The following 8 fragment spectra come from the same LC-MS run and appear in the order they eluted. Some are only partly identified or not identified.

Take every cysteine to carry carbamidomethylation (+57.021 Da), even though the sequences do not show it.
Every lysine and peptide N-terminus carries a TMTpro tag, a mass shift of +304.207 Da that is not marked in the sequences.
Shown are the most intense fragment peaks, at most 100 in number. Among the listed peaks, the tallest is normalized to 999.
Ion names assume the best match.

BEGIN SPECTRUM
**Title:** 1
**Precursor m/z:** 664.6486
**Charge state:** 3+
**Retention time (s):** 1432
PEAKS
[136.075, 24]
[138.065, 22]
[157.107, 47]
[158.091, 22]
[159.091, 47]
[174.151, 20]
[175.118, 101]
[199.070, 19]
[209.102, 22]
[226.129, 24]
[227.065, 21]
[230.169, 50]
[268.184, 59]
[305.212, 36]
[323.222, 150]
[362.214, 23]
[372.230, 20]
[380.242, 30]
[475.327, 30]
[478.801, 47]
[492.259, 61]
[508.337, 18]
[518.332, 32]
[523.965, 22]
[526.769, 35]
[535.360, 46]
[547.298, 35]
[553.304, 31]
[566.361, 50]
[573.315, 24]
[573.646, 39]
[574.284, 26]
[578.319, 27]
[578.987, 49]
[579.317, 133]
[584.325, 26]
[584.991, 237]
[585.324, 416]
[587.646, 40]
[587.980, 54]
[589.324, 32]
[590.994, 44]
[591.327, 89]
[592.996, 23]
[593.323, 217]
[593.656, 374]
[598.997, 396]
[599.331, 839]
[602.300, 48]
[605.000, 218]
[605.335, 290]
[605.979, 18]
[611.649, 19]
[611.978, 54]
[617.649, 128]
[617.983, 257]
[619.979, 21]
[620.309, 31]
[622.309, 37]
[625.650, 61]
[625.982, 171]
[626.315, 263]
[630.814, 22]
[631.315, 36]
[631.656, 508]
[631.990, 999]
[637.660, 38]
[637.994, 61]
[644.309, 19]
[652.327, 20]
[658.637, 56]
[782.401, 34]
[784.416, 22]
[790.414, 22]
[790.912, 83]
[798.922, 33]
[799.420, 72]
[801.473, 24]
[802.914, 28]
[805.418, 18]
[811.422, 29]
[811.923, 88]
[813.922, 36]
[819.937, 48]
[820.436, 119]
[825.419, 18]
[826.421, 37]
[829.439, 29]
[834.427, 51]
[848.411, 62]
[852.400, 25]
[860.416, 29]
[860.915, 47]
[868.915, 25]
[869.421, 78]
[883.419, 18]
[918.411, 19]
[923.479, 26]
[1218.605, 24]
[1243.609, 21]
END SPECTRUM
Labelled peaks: none
Match: no reliable match

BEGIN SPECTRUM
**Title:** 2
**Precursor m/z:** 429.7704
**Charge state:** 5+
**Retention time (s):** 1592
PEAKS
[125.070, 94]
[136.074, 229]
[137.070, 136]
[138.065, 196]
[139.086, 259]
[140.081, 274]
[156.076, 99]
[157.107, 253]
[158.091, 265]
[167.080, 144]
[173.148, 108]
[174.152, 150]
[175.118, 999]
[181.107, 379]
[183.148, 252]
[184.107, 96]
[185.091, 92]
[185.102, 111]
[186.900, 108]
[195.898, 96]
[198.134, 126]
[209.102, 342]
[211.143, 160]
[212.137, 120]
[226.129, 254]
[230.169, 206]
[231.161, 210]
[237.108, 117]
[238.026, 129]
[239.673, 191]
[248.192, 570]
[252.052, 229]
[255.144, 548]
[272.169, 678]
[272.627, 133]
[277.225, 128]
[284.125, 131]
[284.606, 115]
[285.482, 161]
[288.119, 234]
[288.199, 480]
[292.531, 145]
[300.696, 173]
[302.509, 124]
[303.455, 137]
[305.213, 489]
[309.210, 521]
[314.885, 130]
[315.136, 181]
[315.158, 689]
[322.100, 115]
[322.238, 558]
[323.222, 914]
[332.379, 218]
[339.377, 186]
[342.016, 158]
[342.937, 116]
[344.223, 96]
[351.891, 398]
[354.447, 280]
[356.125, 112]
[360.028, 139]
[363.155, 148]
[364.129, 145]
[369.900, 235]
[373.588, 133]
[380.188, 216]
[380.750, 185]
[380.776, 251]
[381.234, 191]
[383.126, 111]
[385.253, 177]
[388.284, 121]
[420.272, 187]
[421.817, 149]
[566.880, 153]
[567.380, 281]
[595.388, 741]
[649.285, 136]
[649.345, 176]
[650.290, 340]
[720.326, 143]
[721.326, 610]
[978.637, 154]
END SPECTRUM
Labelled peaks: none
Match: no confident match

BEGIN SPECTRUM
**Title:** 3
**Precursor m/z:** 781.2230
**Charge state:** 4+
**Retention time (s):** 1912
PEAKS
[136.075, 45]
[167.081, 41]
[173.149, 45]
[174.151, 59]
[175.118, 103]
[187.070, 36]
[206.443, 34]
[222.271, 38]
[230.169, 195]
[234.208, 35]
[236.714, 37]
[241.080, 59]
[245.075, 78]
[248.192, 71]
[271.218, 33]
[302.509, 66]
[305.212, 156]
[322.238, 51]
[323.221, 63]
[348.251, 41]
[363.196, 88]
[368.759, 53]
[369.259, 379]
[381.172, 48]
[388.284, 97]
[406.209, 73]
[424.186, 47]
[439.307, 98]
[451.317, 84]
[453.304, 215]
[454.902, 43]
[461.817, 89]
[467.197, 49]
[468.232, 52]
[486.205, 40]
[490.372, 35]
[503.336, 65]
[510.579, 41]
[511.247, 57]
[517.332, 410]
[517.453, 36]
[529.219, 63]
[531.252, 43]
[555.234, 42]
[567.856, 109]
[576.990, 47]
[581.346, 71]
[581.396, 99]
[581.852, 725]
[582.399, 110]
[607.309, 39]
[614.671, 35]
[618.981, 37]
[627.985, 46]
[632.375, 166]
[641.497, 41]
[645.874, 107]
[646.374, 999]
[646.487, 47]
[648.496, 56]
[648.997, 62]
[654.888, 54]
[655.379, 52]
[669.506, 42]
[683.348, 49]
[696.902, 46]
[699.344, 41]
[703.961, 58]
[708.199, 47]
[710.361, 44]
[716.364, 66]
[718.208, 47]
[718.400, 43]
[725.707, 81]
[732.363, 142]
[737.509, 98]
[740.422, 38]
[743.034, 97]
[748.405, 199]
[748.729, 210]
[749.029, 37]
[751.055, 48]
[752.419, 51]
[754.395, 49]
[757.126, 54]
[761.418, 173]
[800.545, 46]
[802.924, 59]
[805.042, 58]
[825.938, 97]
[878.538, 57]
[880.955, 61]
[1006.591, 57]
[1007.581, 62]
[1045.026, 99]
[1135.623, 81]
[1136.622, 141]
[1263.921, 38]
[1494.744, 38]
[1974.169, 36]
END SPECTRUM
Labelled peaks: none
Match: unknown

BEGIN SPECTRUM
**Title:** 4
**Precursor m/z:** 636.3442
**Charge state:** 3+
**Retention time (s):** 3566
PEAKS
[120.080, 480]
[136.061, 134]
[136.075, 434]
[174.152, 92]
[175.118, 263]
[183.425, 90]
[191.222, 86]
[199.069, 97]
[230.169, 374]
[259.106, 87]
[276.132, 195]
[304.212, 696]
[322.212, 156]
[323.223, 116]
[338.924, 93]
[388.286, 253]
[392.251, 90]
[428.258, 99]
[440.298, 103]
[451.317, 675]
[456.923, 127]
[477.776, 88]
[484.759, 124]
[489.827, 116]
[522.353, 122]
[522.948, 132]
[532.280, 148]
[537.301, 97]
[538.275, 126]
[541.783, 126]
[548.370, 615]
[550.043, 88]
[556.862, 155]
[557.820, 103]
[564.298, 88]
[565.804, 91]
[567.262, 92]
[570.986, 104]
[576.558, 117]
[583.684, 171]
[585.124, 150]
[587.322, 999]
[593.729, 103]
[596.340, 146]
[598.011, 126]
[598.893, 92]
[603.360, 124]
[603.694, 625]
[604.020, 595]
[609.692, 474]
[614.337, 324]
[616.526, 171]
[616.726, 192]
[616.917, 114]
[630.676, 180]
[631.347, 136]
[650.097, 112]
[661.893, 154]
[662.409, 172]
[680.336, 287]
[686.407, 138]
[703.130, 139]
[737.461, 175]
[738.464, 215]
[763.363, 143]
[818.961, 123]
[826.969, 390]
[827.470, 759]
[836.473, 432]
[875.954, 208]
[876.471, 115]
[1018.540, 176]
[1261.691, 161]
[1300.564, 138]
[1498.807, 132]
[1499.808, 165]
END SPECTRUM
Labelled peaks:
  451.317 y1 +K
  548.370 y2 +P
  662.409 y3 +N
  484.759 b5++
  541.783 b6++ +N
  680.336 b8++ +YN
  322.212 b3-H3PO4++
  836.473 b4-H2O
  1261.691 b8-H3PO4
  631.347 b8-H3PO4++
  603.694 precursor-H3PO4+++
  630.676 precursor-NH3+++
  136.075 imm Y
Match: LRS(ph)INNYNPK 0.75

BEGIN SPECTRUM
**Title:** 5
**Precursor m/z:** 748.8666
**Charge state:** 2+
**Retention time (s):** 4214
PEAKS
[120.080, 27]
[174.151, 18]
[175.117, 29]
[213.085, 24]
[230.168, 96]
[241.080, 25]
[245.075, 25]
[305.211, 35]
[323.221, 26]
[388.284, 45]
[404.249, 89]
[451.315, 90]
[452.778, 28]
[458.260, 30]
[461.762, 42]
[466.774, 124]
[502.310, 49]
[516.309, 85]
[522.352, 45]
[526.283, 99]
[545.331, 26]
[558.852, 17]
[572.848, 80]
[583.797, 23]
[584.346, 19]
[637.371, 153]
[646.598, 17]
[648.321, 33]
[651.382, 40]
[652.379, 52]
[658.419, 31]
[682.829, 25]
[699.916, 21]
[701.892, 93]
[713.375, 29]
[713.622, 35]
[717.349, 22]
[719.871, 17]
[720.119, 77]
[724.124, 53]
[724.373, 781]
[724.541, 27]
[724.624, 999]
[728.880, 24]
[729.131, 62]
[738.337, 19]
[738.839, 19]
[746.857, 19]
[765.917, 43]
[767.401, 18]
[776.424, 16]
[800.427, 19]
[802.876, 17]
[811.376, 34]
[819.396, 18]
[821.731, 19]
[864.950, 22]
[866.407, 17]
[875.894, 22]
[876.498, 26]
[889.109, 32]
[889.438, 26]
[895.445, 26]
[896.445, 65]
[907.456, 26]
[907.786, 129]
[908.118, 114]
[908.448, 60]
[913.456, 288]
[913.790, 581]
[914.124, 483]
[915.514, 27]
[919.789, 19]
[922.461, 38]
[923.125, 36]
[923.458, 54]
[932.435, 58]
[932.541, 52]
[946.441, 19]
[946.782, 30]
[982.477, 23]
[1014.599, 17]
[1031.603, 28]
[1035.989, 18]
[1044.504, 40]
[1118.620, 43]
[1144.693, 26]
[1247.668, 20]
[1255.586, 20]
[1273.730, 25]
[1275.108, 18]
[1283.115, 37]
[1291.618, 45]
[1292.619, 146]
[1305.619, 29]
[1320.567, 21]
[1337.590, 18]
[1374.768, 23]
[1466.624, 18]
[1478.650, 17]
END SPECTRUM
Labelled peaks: none
Match: unknown

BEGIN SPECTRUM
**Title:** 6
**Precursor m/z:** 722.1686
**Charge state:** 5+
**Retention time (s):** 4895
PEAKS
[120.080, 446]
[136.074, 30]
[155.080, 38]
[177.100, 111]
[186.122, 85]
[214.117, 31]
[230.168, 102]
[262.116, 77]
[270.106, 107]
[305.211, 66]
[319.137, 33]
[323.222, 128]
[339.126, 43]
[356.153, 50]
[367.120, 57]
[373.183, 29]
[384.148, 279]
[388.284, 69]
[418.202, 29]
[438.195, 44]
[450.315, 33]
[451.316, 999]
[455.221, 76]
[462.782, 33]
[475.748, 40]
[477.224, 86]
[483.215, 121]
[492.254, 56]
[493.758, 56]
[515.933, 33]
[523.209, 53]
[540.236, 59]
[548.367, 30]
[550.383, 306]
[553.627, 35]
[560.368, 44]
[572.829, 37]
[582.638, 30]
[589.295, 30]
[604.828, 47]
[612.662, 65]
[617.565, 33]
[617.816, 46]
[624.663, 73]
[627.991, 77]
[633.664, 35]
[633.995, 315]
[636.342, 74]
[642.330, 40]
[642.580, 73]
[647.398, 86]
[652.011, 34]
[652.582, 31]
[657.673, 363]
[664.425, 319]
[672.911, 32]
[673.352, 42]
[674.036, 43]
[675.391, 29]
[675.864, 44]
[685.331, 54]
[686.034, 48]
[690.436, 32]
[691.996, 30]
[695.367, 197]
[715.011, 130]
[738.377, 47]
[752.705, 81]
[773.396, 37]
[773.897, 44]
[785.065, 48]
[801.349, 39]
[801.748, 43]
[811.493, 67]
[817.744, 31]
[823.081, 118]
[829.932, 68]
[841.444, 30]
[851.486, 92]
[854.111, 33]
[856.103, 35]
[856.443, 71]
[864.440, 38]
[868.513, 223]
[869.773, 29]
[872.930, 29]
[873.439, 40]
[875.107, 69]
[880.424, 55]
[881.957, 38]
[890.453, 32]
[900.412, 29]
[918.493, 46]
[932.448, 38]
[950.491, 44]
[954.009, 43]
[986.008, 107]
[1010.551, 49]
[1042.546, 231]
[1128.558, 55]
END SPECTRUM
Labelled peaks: none
Match: not identified

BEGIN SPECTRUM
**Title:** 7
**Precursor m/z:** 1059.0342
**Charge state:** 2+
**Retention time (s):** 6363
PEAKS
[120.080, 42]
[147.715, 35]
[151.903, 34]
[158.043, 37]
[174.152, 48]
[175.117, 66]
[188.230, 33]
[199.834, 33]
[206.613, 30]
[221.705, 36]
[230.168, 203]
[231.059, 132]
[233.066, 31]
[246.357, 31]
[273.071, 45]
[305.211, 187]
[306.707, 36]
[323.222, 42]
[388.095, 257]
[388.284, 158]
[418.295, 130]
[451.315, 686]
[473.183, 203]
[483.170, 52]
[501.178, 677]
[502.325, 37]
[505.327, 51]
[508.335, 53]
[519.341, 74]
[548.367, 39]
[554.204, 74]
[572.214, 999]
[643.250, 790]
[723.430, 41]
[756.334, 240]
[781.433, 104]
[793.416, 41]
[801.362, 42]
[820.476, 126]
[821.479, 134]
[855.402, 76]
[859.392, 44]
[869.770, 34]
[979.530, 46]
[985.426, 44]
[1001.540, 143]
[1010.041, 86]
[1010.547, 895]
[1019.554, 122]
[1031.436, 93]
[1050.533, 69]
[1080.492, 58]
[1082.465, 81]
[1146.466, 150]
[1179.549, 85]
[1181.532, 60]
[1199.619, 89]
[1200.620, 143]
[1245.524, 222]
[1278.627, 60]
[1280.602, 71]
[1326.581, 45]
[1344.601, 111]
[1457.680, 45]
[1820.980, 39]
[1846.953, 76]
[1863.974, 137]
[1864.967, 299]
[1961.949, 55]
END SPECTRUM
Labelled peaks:
  451.315 y1 +K
  508.335 y2 +G
  723.430 y4 +NT
  820.476 y5 +P
  418.295 b1 +L
  519.341 b2 +T
  781.433 b4 +FD
  1199.619 b8-H3PO4
  1010.041 precursor-H3PO4++
  120.080 imm F
  305.211 cleaved tag
Match: LTFDTTFS(ph)PNTGK 0.55; else LTFDT(ph)TFSPNTGK 0.20; else LTFDTT(ph)FSPNTGK 0.10

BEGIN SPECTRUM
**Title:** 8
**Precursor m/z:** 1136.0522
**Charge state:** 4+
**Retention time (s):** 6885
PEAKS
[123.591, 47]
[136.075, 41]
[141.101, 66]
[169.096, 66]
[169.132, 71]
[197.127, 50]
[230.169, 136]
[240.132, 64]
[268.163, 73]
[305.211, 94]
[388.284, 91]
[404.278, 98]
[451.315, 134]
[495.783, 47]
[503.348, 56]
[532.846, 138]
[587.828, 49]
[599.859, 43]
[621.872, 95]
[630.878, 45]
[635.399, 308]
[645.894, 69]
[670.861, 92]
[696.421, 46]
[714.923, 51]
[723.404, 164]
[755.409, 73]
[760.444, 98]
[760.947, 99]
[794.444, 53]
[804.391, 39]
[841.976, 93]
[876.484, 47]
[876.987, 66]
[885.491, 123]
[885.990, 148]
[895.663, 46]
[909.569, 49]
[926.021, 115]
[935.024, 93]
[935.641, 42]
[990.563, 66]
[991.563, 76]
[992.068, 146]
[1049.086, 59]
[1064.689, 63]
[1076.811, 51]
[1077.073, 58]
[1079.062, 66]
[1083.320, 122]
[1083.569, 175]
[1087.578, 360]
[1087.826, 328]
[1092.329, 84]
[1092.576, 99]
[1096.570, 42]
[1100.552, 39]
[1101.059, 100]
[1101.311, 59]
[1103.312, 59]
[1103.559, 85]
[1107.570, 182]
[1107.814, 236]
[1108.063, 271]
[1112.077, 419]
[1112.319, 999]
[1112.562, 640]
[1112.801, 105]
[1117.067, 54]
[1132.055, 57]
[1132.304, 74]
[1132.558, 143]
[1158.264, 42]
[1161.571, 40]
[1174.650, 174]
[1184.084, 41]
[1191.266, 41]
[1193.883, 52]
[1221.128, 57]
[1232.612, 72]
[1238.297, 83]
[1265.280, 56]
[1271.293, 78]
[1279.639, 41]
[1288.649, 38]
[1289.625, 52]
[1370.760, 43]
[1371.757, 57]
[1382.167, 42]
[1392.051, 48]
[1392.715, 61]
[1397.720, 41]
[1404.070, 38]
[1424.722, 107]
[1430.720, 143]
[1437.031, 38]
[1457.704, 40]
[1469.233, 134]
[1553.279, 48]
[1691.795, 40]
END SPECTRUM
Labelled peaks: none
Match: no reliable match

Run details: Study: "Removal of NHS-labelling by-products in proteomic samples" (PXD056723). Organisms in this study: Homo sapiens and Bos taurus. Sample conditions: strain: Expi293; material: cell line tryptic peptides; treatment: pooled quench conditions; extract: phosphopeptide enriched (Zr IMAC); pooled channels: Tris, hydroxylamine, methylamine quench. Proteins were digested with trypsin. Run on Orbitrap Ascend, fragmented with HCD.